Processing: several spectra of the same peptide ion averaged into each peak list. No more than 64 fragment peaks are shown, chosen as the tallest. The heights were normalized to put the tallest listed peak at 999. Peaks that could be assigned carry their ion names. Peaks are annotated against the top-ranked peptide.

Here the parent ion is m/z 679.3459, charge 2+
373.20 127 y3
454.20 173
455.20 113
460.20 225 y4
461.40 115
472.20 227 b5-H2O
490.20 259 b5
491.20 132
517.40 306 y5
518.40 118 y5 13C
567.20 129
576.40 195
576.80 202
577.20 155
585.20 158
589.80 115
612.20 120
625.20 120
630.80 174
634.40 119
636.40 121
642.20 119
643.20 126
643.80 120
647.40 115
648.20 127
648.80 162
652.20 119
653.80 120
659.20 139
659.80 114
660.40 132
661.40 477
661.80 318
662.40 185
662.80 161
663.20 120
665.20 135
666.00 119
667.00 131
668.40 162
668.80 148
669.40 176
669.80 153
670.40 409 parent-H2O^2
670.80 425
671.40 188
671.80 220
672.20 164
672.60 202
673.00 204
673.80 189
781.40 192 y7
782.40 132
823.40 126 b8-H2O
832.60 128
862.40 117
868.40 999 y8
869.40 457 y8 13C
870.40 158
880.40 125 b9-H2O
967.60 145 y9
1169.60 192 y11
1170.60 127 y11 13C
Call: STSDVSTYGSILK
Certainty: 0.99
Mods: none
Matched intensity: 34%
Bonds covered: 7 of 12
Order not shown by the fragments: S1-T2, S3-D4, T7-Y8, I11-K13

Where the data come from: The sample is from Danio rerio. Peptide fragmentation: CID. Fragment masses are of low resolution, good to about 0.5 m/z.